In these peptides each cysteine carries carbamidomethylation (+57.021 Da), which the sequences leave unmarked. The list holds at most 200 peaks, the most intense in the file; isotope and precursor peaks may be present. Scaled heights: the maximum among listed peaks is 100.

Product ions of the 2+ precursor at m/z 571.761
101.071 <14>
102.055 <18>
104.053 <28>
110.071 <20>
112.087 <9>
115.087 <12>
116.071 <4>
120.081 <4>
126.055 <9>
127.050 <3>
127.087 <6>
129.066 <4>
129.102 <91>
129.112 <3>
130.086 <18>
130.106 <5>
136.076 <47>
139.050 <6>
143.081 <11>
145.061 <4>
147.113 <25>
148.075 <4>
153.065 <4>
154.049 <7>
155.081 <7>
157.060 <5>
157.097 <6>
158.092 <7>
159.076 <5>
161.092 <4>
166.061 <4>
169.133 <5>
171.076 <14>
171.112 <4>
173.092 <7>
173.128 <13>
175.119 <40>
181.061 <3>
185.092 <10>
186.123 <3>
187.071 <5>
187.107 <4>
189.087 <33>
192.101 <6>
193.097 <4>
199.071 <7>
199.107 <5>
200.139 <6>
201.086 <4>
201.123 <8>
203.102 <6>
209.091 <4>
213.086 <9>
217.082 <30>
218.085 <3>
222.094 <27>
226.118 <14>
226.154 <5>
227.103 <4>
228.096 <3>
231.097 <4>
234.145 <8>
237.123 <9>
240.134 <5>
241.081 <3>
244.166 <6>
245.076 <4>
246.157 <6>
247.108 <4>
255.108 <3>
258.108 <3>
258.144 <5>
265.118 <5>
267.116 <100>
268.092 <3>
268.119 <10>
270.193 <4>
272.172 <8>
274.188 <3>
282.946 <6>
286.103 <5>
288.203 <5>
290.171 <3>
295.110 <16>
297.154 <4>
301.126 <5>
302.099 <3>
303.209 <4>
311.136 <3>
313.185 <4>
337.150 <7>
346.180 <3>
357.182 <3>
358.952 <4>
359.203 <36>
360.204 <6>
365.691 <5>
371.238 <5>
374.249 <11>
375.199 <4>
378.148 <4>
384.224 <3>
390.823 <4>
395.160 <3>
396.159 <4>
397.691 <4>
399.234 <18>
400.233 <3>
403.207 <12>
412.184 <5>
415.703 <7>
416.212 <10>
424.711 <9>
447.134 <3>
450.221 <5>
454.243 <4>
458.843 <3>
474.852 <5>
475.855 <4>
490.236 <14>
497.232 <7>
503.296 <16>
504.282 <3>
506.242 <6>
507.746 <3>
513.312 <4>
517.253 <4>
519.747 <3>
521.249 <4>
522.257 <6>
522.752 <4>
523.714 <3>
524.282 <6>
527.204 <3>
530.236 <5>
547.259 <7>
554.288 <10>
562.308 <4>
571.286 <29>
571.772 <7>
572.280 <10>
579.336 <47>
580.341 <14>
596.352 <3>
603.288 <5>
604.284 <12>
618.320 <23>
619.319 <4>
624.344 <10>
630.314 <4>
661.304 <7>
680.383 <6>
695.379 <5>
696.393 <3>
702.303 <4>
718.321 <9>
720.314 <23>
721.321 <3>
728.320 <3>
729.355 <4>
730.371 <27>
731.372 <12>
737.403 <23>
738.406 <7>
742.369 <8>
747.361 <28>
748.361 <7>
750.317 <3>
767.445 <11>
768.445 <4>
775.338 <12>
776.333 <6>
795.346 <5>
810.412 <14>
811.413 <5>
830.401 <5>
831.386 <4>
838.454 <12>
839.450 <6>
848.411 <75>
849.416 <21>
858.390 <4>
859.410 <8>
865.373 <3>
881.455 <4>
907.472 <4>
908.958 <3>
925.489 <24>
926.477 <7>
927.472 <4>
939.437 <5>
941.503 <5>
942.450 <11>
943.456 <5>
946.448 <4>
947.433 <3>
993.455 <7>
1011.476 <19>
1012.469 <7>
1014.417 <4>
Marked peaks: 102.055: immonium E, 104.053: immonium M, 112.087: immonium R-17, 129.102: y1-18, 129.112: immonium R, 130.086: y1-17, 130.106: y1-18 isotope, 136.076: immonium Y, 147.113: y1, 267.116: a2, 268.119: a2 isotope, 295.110: b2, 303.209: y2, 374.249: y3, 378.148: b3-18, 396.159: b3, 415.703: y7-18^2, 424.711: y7^2, 497.232: y8-18^2, 503.296: y4, 506.242: y8^2, 618.320: y5, 619.319: y5 isotope, 729.355: y6-18, 747.361: y6, 748.361: y6 isotope, 830.401: y7-18, 831.386: y7-17, 848.411: y7, 849.416: y7 isotope, 993.455: y8-18, 1011.476: y8
Matches: {"MYTEDEARK": "near certain"}
Bonds covered: 8 of 8 | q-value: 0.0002 | Protein match: Acylphosphatase-2 (ACYP2, P14621) | Measured neutral mass: 1141.507 Da

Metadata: Origin (species): Homo sapiens. Sample details: strain: VCaP; material: prostate cancer cell line. The protease used was trypsin. Which instrument and fragmentation? Q Exactive Plus and HCD.